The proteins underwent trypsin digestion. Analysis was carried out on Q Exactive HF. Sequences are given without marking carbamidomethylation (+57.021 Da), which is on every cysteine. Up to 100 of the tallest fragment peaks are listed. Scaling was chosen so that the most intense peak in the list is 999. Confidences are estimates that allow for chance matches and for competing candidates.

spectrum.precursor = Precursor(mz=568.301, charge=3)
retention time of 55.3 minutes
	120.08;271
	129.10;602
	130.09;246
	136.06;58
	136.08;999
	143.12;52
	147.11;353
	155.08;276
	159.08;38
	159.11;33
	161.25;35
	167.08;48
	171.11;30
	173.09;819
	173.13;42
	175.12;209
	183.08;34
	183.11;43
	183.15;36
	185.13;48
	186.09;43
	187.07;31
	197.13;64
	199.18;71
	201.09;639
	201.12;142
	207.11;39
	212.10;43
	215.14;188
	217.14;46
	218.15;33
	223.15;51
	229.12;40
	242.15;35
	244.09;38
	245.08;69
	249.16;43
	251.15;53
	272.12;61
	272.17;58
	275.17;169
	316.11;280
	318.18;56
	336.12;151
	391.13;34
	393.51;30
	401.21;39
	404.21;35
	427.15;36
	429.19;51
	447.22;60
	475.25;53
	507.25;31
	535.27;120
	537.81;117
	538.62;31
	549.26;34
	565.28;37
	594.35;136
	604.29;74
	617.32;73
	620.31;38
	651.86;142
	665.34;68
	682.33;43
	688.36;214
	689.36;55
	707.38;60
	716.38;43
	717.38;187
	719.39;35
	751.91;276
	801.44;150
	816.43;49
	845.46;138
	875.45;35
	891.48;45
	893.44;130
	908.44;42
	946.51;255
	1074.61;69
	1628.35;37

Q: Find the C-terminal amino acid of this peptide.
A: K, lysine.

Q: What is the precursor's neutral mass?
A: With 1.00728 as the proton mass, (m/z − 1.00728) × 3 = 1701.881 Da.

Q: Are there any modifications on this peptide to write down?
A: Negative.

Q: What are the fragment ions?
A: [(147.11, "y1"), (218.15, "y2"), (275.17, "y3"), (404.21, "y4"), (475.25, "y5"), (604.29, "y6"), (717.38, "y7"), (845.46, "y8"), (946.51, "y9"), (1074.61, "y10"), (537.81, "y10^2"), (594.35, "y11^2"), (651.86, "y12^2"), (716.38, "y13^2"), (751.91, "y14^2"), (816.43, "y15^2"), (201.09, "b2"), (272.12, "b3"), (129.10, "y1-H2O"), (130.09, "y1-NH3"), (201.12, "y2-NH3"), (707.38, "y13-H2O^2"), (183.08, "b2-H2O"), (173.09, "a2"), (159.08, "internal-EG-CO"), (187.07, "internal-EG"), (229.12, "internal-DI"), (245.08, "internal-ED"), (316.11, "internal-AED"), (429.19, "internal-AEDI")]

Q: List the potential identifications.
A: AEAEDIKTKLEAEGAK
Probability correct: 0.99